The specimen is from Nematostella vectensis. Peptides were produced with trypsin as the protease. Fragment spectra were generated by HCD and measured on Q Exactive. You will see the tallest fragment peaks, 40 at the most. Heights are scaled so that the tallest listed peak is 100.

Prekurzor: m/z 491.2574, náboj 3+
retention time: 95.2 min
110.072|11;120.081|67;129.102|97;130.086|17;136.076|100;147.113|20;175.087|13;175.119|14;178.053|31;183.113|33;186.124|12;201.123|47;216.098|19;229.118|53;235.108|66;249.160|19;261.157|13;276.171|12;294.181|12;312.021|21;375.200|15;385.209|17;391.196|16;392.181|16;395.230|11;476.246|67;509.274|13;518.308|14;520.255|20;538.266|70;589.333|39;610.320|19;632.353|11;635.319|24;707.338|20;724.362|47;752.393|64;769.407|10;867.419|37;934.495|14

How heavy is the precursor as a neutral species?
1470.750 Da, found by subtracting 1.00728 from the m/z and multiplying the difference by 3.

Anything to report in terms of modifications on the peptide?
No, none.

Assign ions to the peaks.
120.081 -> F immonium, 129.102 -> y1-H2O, 130.086 -> y1-NH3, 147.113 -> y1, 235.108 -> a2, 276.171 -> y2-H2O, 294.181 -> y2, 391.196 -> b3, 395.230 -> y3, 509.274 -> y4, 520.255 -> b4-H2O, 538.266 -> b4, 610.320 -> y5, 635.319 -> b5, 707.338 -> y6-NH3, 724.362 -> y6, 934.495 -> y8

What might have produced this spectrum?
1. DFKFPLNTNTFK 0.99

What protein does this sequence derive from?
Bactericidal permeability-increasing protein (NEMVEDRAFT_v1g170435, A7SGM5), residues 307 to 318; the same sequence is also encoded elsewhere (other genes: 1).

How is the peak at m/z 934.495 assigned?
The ion y8 accounts for m/z 934.495: the last 8 residues (PLNTNTFK), charge 1+.

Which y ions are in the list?
y1, y2, y3, y4, y5, y6 and y8.